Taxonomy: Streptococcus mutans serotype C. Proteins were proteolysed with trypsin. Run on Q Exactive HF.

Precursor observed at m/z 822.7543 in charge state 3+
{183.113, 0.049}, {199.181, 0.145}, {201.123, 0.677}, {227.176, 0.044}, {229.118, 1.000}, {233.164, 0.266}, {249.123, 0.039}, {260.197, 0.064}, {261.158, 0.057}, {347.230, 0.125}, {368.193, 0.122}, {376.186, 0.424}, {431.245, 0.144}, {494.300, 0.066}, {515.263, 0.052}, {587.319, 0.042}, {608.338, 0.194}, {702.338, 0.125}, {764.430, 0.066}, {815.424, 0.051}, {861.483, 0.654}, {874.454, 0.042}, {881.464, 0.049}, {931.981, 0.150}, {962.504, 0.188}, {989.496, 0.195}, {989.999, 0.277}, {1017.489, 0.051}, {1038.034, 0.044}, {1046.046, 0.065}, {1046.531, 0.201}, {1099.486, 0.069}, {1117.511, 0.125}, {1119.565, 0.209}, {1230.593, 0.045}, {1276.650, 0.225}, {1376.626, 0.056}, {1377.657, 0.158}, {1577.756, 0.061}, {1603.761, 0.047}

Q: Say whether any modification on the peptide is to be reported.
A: Modifications to report: none.

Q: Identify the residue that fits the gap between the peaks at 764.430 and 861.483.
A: Gap of 97.053 observed, consistent with residue mass 97.053 for proline (P).

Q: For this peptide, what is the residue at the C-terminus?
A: K (lysine).

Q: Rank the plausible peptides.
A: VEFLDTTLRDGEQTPGVNFSIK (confidence 99%)

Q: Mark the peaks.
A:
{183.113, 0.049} [none], {199.181, 0.145} [none], {201.123, 0.677} [a_2], {227.176, 0.044} [none], {229.118, 1.000} [b_2], {233.164, 0.266} [internal FL-CO], {249.123, 0.039} [none], {260.197, 0.064} [y_2], {261.158, 0.057} [internal FL], {347.230, 0.125} [y_3], {368.193, 0.122} [internal PGVN], {376.186, 0.424} [b_3], {431.245, 0.144} [y_8++], {494.300, 0.066} [y_4], {515.263, 0.052} [internal PGVNF], {587.319, 0.042} [none], {608.338, 0.194} [y_5], {702.338, 0.125} [none], {764.430, 0.066} [y_7], {815.424, 0.051} [none], {861.483, 0.654} [y_8], {874.454, 0.042} [none], {881.464, 0.049} [y_16++], {931.981, 0.150} [y_17++], {962.504, 0.188} [none], {989.496, 0.195} [y_18++], {989.999, 0.277} [y_18++ iso1], {1017.489, 0.051} [none], {1038.034, 0.044} [none], {1046.046, 0.065} [y_19++], {1046.531, 0.201} [none], {1099.486, 0.069} [none], {1117.511, 0.125} [none], {1119.565, 0.209} [y_20++], {1230.593, 0.045} [b_11-NH3], {1276.650, 0.225} [y_12], {1376.626, 0.056} [none], {1377.657, 0.158} [none], {1577.756, 0.061} [none], {1603.761, 0.047} [none]

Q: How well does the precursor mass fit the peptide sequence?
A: Using the theoretical m/z of 822.7552, one obtains an error of -1.1 ppm.

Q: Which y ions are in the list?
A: y2, y3, y4, y5, y7, y8, y12, y16, y17, y18, y19 and y20.

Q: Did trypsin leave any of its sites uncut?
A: The enzyme failed to cut after R9, giving a count of 1.

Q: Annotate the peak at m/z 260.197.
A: The signal at m/z 260.197 is annotated y_2: the last 2 residues (IK), charge 1+.